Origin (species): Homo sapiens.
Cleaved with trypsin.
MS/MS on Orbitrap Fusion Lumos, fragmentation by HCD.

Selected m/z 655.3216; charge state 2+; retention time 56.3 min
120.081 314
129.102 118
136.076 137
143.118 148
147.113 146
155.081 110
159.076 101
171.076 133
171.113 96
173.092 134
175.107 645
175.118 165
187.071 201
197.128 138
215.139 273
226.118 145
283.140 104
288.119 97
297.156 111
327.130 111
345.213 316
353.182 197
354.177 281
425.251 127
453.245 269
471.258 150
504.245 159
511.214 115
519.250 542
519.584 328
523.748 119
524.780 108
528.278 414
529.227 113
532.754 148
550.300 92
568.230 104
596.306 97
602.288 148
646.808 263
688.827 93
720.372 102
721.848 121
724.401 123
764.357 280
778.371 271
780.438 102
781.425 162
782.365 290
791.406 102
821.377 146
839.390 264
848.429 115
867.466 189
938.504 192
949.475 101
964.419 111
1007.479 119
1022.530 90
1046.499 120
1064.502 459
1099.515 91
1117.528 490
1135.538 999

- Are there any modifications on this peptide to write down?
  Modifications to report: none.

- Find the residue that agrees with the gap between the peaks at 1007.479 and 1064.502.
  Peak-to-peak difference 57.023; matches glycine (G), residue mass 57.021.

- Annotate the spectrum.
  175.11 is y2 +VG, 471.26 is y6, 528.28 is y7 +G, 724.40 is y9 +PV, 781.43 is y10 +G, 1022.53 is y13 +GPS, 187.07 is b2 +GE, 288.12 is b3 +T, 529.23 is b6 +GPS, 782.37 is b9 +GPV, 839.39 is b10 +G, 1007.48 is b12 +PA, 1064.50 is b13 +G, 1135.54 is b14 +A, 327.13 is b4-H2O, 511.21 is b6-H2O, 568.23 is b7-H2O, 764.36 is b9-H2O, 821.38 is b10-H2O, 1046.50 is b13-H2O, 1117.53 is b14-H2O, 159.08 is a2, 646.81 is parent-NH3²⁺, 143.12 is int(AV-CO), 155.08 is int(GP), 171.11 is int(AV), 197.13 is int(PV), 226.12 is int(GPA), 283.14 is int(GPAG), 297.16 is int(PAGA)

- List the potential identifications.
  GETGPSGPVGPAGAVG - almost certain

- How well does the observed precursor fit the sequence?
  The calculated value is m/z 655.3228, and the resulting error is -1.8 ppm.

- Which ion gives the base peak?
  m/z 1135.538, ion b14, the first 14 residues (GETGPSGPVGPAGA), charge 1+.

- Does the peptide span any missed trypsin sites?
  None present.